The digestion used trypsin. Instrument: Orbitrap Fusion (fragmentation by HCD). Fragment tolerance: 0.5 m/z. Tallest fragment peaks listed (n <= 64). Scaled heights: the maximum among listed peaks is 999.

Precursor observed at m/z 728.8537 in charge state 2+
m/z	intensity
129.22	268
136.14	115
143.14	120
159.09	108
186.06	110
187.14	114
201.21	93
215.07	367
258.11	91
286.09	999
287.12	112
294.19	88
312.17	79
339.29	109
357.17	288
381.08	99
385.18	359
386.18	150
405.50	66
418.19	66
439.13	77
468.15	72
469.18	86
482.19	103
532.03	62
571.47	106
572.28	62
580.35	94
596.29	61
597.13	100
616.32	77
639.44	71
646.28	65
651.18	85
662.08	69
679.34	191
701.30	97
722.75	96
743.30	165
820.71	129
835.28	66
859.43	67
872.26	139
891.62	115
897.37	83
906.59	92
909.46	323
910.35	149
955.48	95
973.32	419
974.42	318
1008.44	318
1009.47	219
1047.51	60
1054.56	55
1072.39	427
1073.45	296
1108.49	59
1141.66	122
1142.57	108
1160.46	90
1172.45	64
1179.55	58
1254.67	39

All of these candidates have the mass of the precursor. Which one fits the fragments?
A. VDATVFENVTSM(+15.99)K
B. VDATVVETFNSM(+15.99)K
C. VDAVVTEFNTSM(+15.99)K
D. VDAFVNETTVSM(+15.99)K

The answer is C.

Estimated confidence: 99%
Labelled peaks: y2 at 294.19 | y3 at 381.08 | y4 at 482.19 | y5 at 596.29 | y6 at 743.30 | y7 at 872.26 | y8 at 973.32 | y9 at 1072.39 | y12(2+) at 679.34 | b2 at 215.07 | b3 at 286.09 | b4 at 385.18 | y9-H2O at 1054.56 | a2 at 187.14 | a3 at 258.11 | a4 at 357.17 | y8 13C at 974.42 | y9 13C at 1073.45